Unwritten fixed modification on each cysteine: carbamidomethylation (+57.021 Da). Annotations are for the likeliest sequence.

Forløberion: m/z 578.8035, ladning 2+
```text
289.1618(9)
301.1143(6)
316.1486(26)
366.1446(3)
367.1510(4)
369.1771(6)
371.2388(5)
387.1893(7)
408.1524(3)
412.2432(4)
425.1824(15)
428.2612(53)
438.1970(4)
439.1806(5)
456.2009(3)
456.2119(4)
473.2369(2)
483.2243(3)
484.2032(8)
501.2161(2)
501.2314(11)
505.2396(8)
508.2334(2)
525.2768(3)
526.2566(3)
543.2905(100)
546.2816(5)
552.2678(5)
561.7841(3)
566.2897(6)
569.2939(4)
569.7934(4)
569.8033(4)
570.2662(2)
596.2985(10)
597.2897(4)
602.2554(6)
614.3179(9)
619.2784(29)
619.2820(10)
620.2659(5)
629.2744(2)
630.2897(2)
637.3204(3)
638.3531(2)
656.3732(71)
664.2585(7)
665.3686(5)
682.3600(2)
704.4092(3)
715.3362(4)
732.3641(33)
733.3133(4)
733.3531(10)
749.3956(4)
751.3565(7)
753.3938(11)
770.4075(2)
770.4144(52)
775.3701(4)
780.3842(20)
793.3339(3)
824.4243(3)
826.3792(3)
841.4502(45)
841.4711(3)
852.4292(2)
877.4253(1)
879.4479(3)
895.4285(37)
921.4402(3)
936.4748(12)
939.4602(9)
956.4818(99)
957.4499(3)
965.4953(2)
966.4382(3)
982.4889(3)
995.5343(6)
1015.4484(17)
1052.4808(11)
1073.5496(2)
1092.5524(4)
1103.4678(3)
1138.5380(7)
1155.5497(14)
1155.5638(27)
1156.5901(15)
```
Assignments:
ion	m/z
y3	371.2388
y4	428.2612
y5	543.2905
y6	656.3732
y7	770.4144
y8	841.4502
y9	956.4818
b3	316.1486
b4	387.1893
b5	501.2314
b6	614.3179
b10	982.4889
y5-NH3	526.2566
y7-NH3	753.3938
y8-NH3	824.4243
y9-NH3	939.4602
b4-H2O	369.1771
b5-H2O	483.2243
b5-NH3	484.2032
b6-H2O	596.2985
b6-NH3	597.2897
a5	473.2369
prec-H2O(2+)	569.7934
prec	1156.5901
internal DAN	301.1143
Assignment: SLDANLN[Deamidated]GPVR
Reliability: firm, 99%
Lower-ranked matches: none close
Share of listed intensity explained: 57%
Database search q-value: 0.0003
Precursor neutral mass: 1155.592 Da

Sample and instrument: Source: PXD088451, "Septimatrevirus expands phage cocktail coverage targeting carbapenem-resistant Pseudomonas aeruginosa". Enzyme: trypsin. Spectra were acquired on timsTOF HT.